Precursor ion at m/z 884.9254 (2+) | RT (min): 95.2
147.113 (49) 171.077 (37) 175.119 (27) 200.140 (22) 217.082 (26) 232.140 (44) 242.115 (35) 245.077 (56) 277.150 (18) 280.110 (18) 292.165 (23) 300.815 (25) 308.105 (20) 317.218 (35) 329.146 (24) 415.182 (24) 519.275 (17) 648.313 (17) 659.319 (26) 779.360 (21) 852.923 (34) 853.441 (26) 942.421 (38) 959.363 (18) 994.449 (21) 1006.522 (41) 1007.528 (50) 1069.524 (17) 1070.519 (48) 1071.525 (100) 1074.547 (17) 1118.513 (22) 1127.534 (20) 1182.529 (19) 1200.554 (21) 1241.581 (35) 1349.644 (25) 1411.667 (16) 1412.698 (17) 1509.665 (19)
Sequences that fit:
* DELGLNK(cam)YMESDGIK (confidence 75%)
Observed mass: 1767.836 Da
Ion assignments:
y1 147.113
a2 217.082
b2 245.077
y3 317.218
b4 415.182
y5 519.275
y6 648.313
y7 779.360
y8 942.421
y9 1127.534
y10 1241.581
b13 1509.665

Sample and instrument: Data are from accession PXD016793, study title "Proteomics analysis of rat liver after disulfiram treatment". Sample origin: Rattus norvegicus. Conditions of this sample: strain: Sprague-Dawley; material: liver; treatment: disulfiram; dose: 100 mg/kg body weight; medium: standard diet; time: 12 weeks. Proteins were digested with trypsin. Peptides were fragmented with HCD and the spectra were recorded on Q Exactive.